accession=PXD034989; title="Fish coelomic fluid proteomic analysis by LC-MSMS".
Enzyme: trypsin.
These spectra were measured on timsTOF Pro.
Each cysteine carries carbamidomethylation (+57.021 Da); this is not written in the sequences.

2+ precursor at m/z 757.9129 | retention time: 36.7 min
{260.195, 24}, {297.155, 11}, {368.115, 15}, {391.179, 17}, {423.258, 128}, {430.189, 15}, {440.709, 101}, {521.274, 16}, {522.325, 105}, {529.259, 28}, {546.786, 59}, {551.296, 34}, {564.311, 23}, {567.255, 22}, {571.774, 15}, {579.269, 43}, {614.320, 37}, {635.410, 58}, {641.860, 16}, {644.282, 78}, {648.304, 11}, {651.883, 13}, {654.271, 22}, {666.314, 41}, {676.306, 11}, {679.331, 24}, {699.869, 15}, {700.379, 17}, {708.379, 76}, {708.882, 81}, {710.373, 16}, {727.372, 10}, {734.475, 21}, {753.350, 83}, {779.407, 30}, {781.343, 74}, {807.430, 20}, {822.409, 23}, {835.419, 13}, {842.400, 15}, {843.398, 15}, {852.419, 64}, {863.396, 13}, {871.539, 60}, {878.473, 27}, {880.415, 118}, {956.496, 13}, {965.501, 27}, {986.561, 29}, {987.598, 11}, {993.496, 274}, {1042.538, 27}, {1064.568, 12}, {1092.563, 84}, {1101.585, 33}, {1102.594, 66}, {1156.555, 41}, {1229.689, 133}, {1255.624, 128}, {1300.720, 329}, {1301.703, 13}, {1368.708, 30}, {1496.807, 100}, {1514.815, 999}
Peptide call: VDAKDDHVIVYLK
P(correct): 99%
Lower-ranked matches: n/a
Theoretical neutral mass: 1513.8140 Da
Mass error: -1.8 ppm
Bonds covered: 12 of 12
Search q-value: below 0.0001
Residues the ladder does not order: none
Fragment ions:
y2	260.195
b7++	391.179
y3	423.258
DAKD internal	430.189
b8++	440.709
y4	522.325
b5	529.259
b10++	546.786
y9++	551.296
y5	635.410
y11-H2O++	641.860
b6	644.282
y12-NH3++	699.869
y12++	708.379
y12++ isotope	708.882
y6	734.475
a7	753.350
b7	781.343
a8	852.419
y7	871.539
b8	880.415
a9	965.501
y8	986.561
b9	993.496
a10	1064.568
b10	1092.563
y9	1101.585
y10	1229.689
b11	1255.624
y11	1300.720
b12	1368.708
precursor	1514.815